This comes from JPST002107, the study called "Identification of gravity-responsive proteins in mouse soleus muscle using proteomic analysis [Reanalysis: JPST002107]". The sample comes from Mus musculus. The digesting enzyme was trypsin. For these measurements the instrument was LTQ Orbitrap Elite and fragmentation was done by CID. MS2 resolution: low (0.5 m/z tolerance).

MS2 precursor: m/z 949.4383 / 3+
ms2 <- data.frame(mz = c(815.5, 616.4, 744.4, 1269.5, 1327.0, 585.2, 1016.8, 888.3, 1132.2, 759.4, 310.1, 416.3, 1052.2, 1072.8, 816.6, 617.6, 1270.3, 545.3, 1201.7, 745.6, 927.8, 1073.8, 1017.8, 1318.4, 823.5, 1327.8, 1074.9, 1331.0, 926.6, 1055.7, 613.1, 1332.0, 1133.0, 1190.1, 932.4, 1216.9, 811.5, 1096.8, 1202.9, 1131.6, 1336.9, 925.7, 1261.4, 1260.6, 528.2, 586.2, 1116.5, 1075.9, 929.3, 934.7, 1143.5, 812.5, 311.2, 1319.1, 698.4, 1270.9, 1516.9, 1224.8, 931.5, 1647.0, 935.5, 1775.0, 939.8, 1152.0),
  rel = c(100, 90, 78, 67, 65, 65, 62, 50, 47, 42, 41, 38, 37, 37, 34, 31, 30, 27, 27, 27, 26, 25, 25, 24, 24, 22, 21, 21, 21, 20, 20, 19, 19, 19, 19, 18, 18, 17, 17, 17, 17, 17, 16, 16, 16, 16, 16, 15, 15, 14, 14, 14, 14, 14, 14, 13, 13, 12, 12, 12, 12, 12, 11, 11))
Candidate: (+57.02)-HDC(+57.02)DLLREQYEEEQEAKAELQR
Probability: 65%
Next best: H(+57.02)DC(+57.02)DLLREQYEEEQEAKAELQR [20%]
The peaks do not settle the modification site.
Annotation (first sequence): 310.1 b2, 416.3 y3, 545.3 y4, 585.2 b4, 586.2 b4 13C, 613.1 b9++, 616.4 y5, 617.6 y5 13C, 698.4 b5, 744.4 y6, 745.6 y6 13C, 811.5 b6, 815.5 y7, 816.6 y7 13C, 823.5 b12++, 888.3 b13++, 931.5 y15-H2O++, 1016.8 b15++, 1052.2 b16++, 1116.5 b17++, 1131.6 y18++, 1152.0 b18++, 1201.7 y10, 1202.9 y10 13C, 1269.5 y20++, 1327.0 y21++, 1336.9 b21++